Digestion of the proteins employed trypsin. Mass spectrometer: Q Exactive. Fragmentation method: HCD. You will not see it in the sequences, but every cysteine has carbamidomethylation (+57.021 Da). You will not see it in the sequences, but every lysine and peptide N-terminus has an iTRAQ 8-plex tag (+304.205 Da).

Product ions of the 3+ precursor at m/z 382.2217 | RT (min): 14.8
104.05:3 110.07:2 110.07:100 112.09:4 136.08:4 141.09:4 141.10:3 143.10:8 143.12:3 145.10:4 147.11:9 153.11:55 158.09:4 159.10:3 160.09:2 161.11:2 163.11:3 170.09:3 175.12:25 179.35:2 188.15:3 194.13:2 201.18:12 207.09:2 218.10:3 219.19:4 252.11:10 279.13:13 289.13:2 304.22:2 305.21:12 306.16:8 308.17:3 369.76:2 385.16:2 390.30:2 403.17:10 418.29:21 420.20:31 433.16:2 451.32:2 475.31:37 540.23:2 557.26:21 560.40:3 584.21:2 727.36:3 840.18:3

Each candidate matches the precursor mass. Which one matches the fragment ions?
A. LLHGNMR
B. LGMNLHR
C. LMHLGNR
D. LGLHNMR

Answer: D, LGLHNMR.

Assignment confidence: 99%
Annotation:
immonium M	104.05
immonium H	110.07
immonium R-NH3	112.09
y1-NH3+	158.09
y1+	175.12
internal HN	252.11
y4++	279.13
y2-NH3+	289.13
tag ion	305.21
y2+	306.16
internal GLH	308.17
a1+	390.30
y3-NH3+	403.17
b1+	418.29
y3+	420.20
b2+	475.31
y4-NH3+	540.23
y4+	557.26
a3+	560.40
y6+	727.36